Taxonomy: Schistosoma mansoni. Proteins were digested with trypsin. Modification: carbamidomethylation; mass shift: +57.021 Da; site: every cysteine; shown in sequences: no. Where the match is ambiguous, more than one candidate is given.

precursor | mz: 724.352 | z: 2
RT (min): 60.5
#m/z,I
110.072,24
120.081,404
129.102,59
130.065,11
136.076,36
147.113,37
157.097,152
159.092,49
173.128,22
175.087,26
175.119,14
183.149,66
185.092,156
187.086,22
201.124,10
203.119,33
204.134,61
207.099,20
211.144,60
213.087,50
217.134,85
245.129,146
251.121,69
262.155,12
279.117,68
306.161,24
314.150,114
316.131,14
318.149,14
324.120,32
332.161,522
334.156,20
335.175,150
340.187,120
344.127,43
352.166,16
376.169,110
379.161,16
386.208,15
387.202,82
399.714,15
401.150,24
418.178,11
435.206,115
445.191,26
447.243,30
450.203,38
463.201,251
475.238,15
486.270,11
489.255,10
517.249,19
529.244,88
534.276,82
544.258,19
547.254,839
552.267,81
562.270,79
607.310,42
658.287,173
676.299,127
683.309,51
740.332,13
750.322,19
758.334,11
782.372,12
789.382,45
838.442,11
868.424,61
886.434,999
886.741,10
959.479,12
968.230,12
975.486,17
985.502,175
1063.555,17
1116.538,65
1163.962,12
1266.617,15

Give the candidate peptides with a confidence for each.
SPFMVPIEPDMGK (near certain)

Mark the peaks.
120.08	immonium F
129.10	y1-H2O
147.11	y1
157.10	a2
183.15	int(PI-CO)
185.09	b2
204.13	y2
211.14	int(PI)
213.09	int(PD)
217.13	int(PF-CO)
245.13	int(PF)
251.12	int(FM-CO)
279.12	int(FM)
314.15	b3-H2O
318.15	y3-NH3
332.16	b3
335.18	y3
340.19	int(PIE)
344.13	int(PDM)
376.17	int(PFM)
401.15	int(PDMG)
435.21	y8-NH3++
445.19	b4-H2O
450.20	y4
463.20	b4
475.24	int(PFMV)
529.24	y5-H2O
534.28	a5
544.26	b5-H2O
547.25	y5
552.27	int(PIEPD)
562.27	b5
658.29	y6-H2O
676.30	y6
683.31	int(PIEPDM)
789.38	y7
868.42	y8-H2O
886.43	y8
985.50	y9
1116.54	y10

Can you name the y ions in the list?
y1, y2, y3, y4, y5, y6, y7, y8, y9 and y10.

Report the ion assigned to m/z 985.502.
Identity of m/z 985.502: y9 - the last 9 residues (VPIEPDMGK), charge 1+.